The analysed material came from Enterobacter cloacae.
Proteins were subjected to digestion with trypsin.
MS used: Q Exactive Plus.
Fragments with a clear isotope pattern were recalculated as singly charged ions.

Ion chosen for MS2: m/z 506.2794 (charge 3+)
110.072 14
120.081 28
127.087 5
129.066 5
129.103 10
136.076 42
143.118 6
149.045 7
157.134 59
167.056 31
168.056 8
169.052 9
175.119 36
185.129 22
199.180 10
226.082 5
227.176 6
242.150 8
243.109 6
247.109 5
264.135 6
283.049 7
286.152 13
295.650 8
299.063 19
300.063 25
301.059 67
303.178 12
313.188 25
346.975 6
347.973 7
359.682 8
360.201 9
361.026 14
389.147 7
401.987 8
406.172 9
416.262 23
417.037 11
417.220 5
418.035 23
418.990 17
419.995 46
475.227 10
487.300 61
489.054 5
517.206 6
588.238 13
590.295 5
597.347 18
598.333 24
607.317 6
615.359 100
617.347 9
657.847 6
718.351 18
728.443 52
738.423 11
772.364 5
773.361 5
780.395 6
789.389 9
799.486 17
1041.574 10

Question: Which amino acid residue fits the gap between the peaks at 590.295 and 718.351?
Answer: The match is glutamine (Q): gap 128.056, residue mass 128.059.

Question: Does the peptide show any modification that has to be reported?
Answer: Negative.

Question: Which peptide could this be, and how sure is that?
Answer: AIQYNQALQALQR 0.99

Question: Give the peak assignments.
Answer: {"136.076": "immonium Y", "157.134": "a2", "175.119": "y1", "185.129": "b2", "242.150": "IQ internal", "243.109": "NQ internal", "286.152": "y2-NH3", "303.178": "y2", "313.188": "b3", "406.172": "QYN internal", "416.262": "y3", "487.300": "y4", "590.295": "b5", "598.333": "y5-NH3", "615.359": "y5", "718.351": "b6", "728.443": "y6", "772.364": "b7-NH3", "789.389": "b7", "799.486": "y7", "1041.574": "y9"}

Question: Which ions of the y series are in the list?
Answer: y1, y2, y3, y4, y5, y6, y7 and y9.

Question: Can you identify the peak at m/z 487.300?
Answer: It is y4 at m/z 487.300: the last 4 residues (ALQR), charge 1+.

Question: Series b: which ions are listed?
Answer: b2, b3, b5, b6 and b7.